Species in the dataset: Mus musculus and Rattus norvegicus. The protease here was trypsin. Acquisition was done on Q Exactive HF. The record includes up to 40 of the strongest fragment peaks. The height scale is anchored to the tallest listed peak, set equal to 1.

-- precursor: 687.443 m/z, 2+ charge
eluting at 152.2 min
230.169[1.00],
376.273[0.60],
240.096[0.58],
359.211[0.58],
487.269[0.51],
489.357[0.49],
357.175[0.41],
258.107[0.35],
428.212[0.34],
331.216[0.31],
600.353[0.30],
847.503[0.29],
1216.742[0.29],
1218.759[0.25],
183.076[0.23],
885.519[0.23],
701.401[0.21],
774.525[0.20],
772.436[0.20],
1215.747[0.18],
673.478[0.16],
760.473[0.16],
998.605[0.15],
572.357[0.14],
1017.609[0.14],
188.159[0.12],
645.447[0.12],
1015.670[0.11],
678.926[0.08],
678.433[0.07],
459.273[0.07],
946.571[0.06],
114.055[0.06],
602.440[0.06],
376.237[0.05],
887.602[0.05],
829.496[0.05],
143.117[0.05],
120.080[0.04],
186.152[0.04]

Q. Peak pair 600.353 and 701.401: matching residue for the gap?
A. The observed gap, 101.048, agrees with the residue mass of threonine (T), 101.048.

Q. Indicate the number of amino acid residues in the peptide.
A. Residue count: 8.

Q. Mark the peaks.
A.
| m/z | ion |
|---|---|
| 230.169 | intact tag |
| 331.216 | a1 |
| 359.211 | b1 |
| 376.273 | y1 |
| 459.273 | a2 |
| 487.269 | b2 |
| 489.357 | y2 |
| 572.357 | a3 |
| 600.353 | b3 |
| 602.440 | y3 |
| 673.478 | y4 |
| 678.433 | precursor-H2O²⁺ |
| 678.926 | precursor-NH3²⁺ |
| 701.401 | b4 |
| 772.436 | b5 |
| 774.525 | y5 |
| 885.519 | b6 |
| 887.602 | y6 |
| 998.605 | b7 |
| 1015.670 | y7 |

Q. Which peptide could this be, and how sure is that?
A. [TMT6plex]-EQLTAILK[TMT6plex] [probable]

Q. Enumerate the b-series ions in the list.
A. b1, b2, b3, b4, b5, b6 and b7.

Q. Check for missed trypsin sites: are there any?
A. There are none.

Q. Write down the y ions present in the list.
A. y1, y2, y3, y4, y5, y6 and y7.

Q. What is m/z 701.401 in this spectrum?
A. The peak at m/z 701.401 is b4: the first 4 residues (EQLT), charge 1+.